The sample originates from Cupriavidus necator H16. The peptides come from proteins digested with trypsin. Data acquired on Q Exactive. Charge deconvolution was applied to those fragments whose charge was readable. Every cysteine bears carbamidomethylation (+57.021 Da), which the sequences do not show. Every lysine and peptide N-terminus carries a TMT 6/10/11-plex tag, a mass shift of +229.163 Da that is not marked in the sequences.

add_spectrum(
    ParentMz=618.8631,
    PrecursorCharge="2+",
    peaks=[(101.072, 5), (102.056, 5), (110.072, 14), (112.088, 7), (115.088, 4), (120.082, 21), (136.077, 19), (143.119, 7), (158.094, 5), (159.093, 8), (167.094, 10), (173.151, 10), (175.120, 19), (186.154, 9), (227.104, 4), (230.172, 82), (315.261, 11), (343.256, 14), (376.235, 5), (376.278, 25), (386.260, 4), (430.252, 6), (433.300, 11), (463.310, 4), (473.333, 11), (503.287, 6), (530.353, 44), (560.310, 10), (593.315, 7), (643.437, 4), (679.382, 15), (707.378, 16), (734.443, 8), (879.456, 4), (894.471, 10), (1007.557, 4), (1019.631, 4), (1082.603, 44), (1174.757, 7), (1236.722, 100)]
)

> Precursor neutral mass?
Subtract 1.00728 from the m/z and multiply the result by 2: 1235.712 Da.

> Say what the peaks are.
376.278 y1
433.300 y2
530.353 y3
734.443 y5
894.471 y6
343.256 b1
503.287 b2
560.310 b3
707.378 b4
315.261 a1
679.382 a4
1236.722 prec
120.082 F immonium
230.172 whole tag

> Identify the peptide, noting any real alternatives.
#1 LCGFPGK 0.99

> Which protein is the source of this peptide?
3'-5' exonuclease (H16_A2372, Q0K954), residues 183 to 189.